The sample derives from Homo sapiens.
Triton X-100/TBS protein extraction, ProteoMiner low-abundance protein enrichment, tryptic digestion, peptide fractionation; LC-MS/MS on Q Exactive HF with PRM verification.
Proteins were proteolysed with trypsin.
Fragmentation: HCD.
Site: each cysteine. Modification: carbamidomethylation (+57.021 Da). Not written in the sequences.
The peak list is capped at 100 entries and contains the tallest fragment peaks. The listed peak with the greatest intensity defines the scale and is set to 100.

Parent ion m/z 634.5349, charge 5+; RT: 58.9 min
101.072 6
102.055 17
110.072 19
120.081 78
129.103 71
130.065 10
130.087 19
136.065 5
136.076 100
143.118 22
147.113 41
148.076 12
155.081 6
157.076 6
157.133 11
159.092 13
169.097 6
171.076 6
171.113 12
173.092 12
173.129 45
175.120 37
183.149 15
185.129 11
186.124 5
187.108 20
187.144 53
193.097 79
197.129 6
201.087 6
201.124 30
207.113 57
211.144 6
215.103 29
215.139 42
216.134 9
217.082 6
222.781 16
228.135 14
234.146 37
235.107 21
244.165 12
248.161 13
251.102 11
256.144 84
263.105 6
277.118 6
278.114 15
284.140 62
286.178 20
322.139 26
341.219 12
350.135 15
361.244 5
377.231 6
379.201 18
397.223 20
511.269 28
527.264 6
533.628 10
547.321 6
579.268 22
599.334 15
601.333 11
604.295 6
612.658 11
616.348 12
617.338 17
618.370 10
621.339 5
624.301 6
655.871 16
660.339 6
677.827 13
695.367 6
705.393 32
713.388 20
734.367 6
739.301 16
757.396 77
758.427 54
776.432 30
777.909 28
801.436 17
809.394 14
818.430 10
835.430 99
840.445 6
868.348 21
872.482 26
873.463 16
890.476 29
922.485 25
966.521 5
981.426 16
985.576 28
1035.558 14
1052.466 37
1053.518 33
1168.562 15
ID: (ac)-QLKDKTEFSIIHYAGKVDYNASAWLTK
Est. probability: 0.90
Mods: acetylation on the N-terminus
Molecular formula: C146H222N36O43
Monoisotopic mass: 3167.6292 Da
Precursor mass error: +2.8 ppm
Intensity explained: 26%
Source protein: Myosin-11 (MYH11, P35749)
Organism: Homo sapiens
Neutral mass: 3167.638 Da
Residues whose order the peaks leave open: L2-V17
Peak annotations: 147.113 y1+; 248.161 y2+; 361.244 y3+; 547.321 y4+; 618.370 y5+; 705.393 y6+; 776.432 y7+; 890.476 y8+; 527.264 y9++; 1168.562 y10+; 171.076 b1+; 129.103 y1-H2O+; 130.087 y1-NH3+; 601.333 y5-NH3+; 758.427 y7-H2O+; 101.072 immonium Q; 102.055 immonium E; 110.072 immonium H; 120.081 immonium F; 136.076 immonium Y; 159.092 immonium W